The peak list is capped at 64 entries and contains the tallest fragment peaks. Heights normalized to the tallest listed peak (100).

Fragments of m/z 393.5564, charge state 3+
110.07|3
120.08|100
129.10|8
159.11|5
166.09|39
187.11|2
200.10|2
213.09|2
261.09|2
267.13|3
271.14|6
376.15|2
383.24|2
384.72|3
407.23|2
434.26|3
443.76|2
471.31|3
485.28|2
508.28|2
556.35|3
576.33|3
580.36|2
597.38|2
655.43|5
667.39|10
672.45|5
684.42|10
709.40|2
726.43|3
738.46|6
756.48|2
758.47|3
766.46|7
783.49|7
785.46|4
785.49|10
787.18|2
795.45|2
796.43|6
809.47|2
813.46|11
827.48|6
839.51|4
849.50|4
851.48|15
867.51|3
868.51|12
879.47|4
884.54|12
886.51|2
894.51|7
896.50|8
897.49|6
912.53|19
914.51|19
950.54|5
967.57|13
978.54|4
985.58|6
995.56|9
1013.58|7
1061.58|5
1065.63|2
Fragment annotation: 166.09 y1 +F; 267.13 y2 +T; 187.11 b2 +VS; 471.31 b4 +KR; 655.43 b6 +IA; 783.49 b7 +Q; 912.53 b8 +E; 1013.58 b9 +T; 1061.58 y9-H2O; 766.46 b7-NH3; 383.24 b7-H2O++; 894.51 b8-H2O; 995.56 b9-H2O; 159.11 a2; 884.54 a8; 985.58 a9; 200.10 int. AQ; 120.08 F immonium
Best candidate: VSKRIAQETF [99%]
Modifications: none
Calculated mass: 1177.6455 Da
Error: +1.6 ppm
Intensity explained: 51%
Cleavages seen: 6 of 9
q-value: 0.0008
Protein: Armadillo repeat-containing protein 6 (ARMC6, Q6NXE6)
Organism: Homo sapiens
Neutral mass: 1177.647 Da

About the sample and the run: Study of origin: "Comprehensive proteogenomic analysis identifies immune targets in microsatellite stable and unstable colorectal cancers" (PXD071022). This sample is of Homo sapiens origin. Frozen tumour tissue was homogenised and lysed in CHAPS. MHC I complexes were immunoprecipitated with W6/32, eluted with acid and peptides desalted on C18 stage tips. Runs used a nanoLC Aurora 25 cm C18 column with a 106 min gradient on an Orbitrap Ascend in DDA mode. Note that the peptides were measured with no protease digestion. Note that the instrument was Orbitrap Ascend.